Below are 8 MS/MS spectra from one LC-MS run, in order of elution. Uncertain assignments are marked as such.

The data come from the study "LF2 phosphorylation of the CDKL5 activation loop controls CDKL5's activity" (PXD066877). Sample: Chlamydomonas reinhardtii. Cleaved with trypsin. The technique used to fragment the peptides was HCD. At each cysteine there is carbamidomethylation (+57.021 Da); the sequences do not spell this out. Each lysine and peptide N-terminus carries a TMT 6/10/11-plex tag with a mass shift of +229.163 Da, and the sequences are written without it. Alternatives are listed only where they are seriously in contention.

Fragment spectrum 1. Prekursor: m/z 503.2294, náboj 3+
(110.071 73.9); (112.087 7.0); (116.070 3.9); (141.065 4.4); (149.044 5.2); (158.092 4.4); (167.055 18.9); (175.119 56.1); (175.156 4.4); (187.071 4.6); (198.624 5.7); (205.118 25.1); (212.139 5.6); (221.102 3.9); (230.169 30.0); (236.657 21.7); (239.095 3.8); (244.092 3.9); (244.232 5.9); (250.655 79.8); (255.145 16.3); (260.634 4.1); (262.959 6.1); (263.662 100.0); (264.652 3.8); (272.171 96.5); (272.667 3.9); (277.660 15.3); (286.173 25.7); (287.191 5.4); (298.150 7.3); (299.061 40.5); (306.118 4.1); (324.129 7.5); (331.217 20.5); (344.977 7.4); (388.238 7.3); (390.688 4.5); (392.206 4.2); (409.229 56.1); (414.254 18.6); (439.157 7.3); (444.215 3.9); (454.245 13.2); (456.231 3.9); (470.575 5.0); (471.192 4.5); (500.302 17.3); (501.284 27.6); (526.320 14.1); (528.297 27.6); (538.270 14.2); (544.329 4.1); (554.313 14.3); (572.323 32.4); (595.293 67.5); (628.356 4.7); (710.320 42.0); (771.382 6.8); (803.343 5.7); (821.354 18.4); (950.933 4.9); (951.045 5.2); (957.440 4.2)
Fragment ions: {"110.07": "imm(H)", "112.09": "imm(R-NH3)", "158.09": "y1-NH3", "175.12": "y1", "187.07": "int GE", "205.12": "y3 2+", "230.17": "intact tag", "244.09": "int QD", "255.15": "y2-NH3", "260.63": "y4-H2O 2+", "272.17": "y2", "298.15": "y5 2+", "306.12": "int GEH-H2O", "324.13": "int GEH", "331.22": "b1", "392.21": "y3-NH3", "409.23": "y3", "414.25": "b2-H3PO4", "439.16": "int DGEH", "501.28": "b3-H3PO4", "538.27": "y4", "572.32": "b4-H3PO4", "595.29": "y5", "710.32": "y6", "821.35": "y7-NH3"}
Leading candidate: TT[Phospho]SAQDGEHPR (weak, 60%); else TTS[Phospho]AQDGEHPR (weak, 40%)
Protein's organism: Chlamydomonas reinhardtii

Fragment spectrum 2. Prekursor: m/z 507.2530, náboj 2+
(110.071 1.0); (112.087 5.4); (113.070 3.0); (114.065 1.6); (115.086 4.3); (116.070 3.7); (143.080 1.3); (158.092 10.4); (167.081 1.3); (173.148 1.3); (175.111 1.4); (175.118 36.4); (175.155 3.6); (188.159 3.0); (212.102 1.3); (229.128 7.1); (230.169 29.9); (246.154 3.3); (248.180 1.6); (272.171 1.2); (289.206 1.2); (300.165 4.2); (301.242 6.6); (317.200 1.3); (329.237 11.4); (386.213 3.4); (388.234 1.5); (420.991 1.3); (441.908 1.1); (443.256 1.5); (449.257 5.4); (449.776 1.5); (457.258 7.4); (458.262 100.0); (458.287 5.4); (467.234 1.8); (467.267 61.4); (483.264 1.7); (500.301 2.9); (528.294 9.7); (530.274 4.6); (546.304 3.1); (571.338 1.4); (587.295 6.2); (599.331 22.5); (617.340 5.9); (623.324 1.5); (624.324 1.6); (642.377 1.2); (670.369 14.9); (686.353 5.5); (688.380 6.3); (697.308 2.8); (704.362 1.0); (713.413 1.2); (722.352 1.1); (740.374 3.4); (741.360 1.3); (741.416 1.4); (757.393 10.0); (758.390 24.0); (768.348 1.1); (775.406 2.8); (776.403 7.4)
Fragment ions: {"112.09": "imm(R-NH3)", "115.09": "int AA-CO", "143.08": "int AA", "158.09": "y1-NH3", "175.12": "y1", "229.13": "y2-NH3", "230.17": "intact tag", "246.15": "y2", "300.17": "y3-NH3", "388.23": "y4", "457.26": "b3-H3PO4", "458.26": "precursor-H3PO4 2+", "528.29": "b4-H3PO4", "546.30": "y6", "599.33": "b5-H3PO4", "617.34": "y7", "670.37": "b6-H3PO4", "697.31": "b5", "741.42": "b7-H3PO4", "768.35": "b6"}
Leading candidate: S[Phospho]ASAAAAR (very strong, 99%)
Bond coverage: 6 of 7

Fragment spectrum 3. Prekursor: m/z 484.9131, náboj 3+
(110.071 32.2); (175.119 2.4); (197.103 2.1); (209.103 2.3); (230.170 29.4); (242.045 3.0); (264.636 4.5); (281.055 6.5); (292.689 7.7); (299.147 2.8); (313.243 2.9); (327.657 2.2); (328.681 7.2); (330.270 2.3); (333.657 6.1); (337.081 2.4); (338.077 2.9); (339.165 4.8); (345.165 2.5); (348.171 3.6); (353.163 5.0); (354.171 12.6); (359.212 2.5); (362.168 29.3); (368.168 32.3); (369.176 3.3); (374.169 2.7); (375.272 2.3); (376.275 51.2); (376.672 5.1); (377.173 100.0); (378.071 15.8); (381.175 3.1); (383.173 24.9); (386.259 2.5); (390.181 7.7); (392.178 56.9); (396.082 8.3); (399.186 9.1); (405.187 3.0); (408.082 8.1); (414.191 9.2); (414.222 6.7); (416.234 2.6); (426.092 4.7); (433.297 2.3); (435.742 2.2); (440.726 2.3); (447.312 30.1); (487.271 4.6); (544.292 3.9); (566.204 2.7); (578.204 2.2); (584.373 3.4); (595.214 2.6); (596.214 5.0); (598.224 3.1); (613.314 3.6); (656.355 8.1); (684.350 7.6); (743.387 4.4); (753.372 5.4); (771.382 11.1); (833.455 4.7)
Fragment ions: {"110.07": "imm(H)", "230.17": "intact tag", "292.69": "y3 2+", "359.21": "b1", "376.28": "y1", "416.23": "b2", "447.31": "y2", "487.27": "b3", "544.29": "b4", "584.37": "y3", "613.31": "b5-H3PO4", "684.35": "b6-H3PO4", "771.38": "b7-H3PO4"}
Leading candidate: EGAGS[Phospho]ASHAK (moderate, 75%); else EGAGSAS[Phospho]HAK (very weak, 25%)
Protein's organism: Chlamydomonas reinhardtii

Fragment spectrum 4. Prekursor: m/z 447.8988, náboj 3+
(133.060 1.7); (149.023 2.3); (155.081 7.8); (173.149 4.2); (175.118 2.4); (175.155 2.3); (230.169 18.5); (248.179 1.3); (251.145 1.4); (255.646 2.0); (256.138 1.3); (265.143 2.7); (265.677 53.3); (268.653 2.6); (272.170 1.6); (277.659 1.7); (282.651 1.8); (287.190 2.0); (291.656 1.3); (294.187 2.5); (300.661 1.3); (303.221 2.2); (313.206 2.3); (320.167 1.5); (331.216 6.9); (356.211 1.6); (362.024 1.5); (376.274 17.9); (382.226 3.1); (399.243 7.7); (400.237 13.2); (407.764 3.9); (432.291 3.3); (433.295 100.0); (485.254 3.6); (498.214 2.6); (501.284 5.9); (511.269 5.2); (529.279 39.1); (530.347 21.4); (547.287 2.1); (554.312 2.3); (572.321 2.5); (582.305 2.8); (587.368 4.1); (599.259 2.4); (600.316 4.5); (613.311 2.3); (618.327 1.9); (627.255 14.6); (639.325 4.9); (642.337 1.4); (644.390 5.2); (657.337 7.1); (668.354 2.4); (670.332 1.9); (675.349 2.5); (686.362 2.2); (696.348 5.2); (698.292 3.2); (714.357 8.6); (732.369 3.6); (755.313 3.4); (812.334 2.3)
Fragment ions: {"155.08": "int GP", "230.17": "intact tag", "265.68": "y3 2+", "294.19": "y4 2+", "303.22": "a1", "331.22": "b1", "376.27": "y1", "400.24": "b2-H3PO4", "433.30": "y2", "498.21": "b2", "529.28": "b3-H3PO4", "530.35": "y3", "587.37": "y4", "599.26": "a3", "600.32": "b4-H3PO4", "627.26": "b3", "644.39": "y5", "657.34": "b5-H3PO4", "698.29": "b4", "714.36": "b6-H3PO4", "755.31": "b5", "812.33": "b6"}
Leading candidate: TS[Phospho]EAGGPGK (strong, 95%)
Bond coverage: 8 of 8
Protein's organism: Chlamydomonas reinhardtii

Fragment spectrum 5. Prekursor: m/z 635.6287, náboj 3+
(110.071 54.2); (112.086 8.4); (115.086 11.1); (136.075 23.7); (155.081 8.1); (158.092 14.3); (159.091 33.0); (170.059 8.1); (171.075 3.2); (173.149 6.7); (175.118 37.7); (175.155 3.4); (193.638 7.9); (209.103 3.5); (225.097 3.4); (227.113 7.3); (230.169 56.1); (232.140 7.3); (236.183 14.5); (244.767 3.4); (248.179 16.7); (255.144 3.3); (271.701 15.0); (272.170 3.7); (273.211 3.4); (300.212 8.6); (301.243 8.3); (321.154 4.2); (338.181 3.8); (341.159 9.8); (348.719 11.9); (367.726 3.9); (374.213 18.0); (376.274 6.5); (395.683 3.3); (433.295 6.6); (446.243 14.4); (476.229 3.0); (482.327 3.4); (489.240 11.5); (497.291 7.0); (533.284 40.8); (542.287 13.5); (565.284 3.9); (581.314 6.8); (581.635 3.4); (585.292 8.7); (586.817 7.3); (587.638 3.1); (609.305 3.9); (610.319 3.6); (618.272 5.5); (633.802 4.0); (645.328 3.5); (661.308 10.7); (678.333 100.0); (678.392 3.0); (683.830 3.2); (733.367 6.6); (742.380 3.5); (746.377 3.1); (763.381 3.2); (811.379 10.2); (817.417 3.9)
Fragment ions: {"112.09": "imm(R-NH3)", "136.08": "imm(Y)", "158.09": "y1-NH3", "159.09": "imm(W)", "175.12": "y1", "193.64": "b1 2+", "230.17": "intact tag", "321.15": "y2-NH3", "338.18": "y2", "341.16": "int PGW", "348.72": "b4-H3PO4 2+", "482.33": "b2-NH3", "565.28": "b9-H3PO4 2+", "661.31": "y5-NH3", "678.33": "y5"}
Leading candidate: RIQS[Phospho]M[Oxidation]GGGDPGWYR (strong, 90%)
Bond coverage: 4 of 13
Protein's organism: Chlamydomonas reinhardtii

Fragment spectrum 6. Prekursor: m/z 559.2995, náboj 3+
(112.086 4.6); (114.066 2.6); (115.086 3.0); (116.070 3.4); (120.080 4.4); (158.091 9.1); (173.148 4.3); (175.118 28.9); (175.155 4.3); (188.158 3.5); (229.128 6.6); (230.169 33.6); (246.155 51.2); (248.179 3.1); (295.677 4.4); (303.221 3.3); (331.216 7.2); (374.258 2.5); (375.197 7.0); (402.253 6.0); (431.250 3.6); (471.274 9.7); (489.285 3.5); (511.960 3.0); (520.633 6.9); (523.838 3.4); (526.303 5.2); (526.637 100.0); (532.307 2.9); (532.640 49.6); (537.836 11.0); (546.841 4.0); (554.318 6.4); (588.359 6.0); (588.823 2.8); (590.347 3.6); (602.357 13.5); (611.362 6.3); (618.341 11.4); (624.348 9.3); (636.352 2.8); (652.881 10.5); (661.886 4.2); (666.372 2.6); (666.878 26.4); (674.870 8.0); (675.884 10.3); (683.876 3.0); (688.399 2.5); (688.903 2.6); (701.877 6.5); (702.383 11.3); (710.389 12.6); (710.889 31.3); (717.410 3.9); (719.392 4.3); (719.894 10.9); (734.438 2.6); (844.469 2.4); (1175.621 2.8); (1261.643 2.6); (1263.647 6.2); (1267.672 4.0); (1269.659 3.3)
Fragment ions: {"112.09": "imm(R-NH3)", "120.08": "imm(F)", "158.09": "y1-NH3", "175.12": "y1", "229.13": "y2-NH3", "230.17": "intact tag", "246.16": "y2", "303.22": "a1", "331.22": "b1", "374.26": "a2", "375.20": "y3", "402.25": "b2", "431.25": "y5 2+", "471.27": "b3-H3PO4", "526.64": "precursor-H3PO4 3+", "537.84": "b6-H3PO4 2+", "554.32": "y7 2+", "588.82": "y8-H3PO4 2+", "602.36": "b7-H3PO4 2+", "618.34": "b4-H3PO4", "624.35": "y9-H3PO4 2+", "666.88": "b8-H3PO4 2+", "717.41": "b5-H3PO4", "844.47": "y5-NH3"}
Leading candidate: TAS[Phospho]FVKEEAR (very strong, 99%)
Bond coverage: 7 of 9
Protein's organism: Chlamydomonas reinhardtii

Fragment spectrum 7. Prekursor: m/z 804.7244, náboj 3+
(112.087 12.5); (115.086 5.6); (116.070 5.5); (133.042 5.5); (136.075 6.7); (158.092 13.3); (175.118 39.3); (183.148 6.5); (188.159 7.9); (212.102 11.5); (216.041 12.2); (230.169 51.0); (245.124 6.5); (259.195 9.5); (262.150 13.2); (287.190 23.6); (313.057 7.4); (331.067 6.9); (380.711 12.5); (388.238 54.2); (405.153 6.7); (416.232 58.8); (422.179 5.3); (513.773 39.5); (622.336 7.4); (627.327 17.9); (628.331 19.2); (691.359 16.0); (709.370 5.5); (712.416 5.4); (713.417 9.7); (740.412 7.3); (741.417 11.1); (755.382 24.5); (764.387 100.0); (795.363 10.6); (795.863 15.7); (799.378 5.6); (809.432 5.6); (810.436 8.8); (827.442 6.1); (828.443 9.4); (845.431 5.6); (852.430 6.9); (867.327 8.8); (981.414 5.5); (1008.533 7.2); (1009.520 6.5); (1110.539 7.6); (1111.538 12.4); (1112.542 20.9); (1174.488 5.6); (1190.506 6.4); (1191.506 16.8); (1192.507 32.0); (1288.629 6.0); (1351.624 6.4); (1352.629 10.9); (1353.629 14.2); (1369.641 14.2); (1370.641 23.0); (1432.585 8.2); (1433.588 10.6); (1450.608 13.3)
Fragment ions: {"112.09": "imm(R-NH3)", "136.08": "imm(Y)", "158.09": "y1-NH3", "175.12": "y1", "230.17": "intact tag", "388.24": "y3", "513.77": "y10 2+", "622.34": "b4", "691.36": "b5-H3PO4", "755.38": "y16-NH3 2+", "799.38": "y8-NH3", "845.43": "b7-H3PO4", "1008.53": "y10-H2O", "1009.52": "y10-NH3", "1110.54": "b21-H2O 2+", "1288.63": "b12-H3PO4", "1353.63": "y14-NH3"}
Leading candidate: YTGAS[Phospho]PGVGATDPLGAANDGRR (moderate, 80%); else YTGASPGVGAT[Phospho]DPLGAANDGRR (very weak, 5%)
Protein's organism: Chlamydomonas reinhardtii

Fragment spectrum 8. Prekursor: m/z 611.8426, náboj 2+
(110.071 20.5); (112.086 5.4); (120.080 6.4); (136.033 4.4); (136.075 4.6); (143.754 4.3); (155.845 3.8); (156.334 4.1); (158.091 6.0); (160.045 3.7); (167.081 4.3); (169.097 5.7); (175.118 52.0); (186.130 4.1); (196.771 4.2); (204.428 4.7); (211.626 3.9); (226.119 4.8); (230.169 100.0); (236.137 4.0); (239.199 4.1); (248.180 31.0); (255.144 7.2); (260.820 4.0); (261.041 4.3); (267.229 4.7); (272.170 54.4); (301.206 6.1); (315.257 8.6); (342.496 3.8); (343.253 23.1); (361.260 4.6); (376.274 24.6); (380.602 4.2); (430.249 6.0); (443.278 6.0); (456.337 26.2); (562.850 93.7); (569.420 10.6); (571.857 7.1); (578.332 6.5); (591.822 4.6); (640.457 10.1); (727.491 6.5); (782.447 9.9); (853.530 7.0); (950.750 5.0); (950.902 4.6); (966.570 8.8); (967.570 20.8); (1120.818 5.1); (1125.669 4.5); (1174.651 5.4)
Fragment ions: {"112.09": "imm(R-NH3)", "158.09": "y1-NH3", "175.12": "y1", "230.17": "intact tag", "255.14": "y2-NH3", "272.17": "y2", "315.26": "a1", "343.25": "b1", "456.34": "b2", "562.85": "precursor-H3PO4 2+", "569.42": "b3", "640.46": "b4", "727.49": "b5", "782.45": "y8-H3PO4", "853.53": "b7-H3PO4"}
Leading candidate: IILASGS[Phospho]PR (very strong, 98%)
Bond coverage: 7 of 8
Protein's organism: Chlamydomonas reinhardtii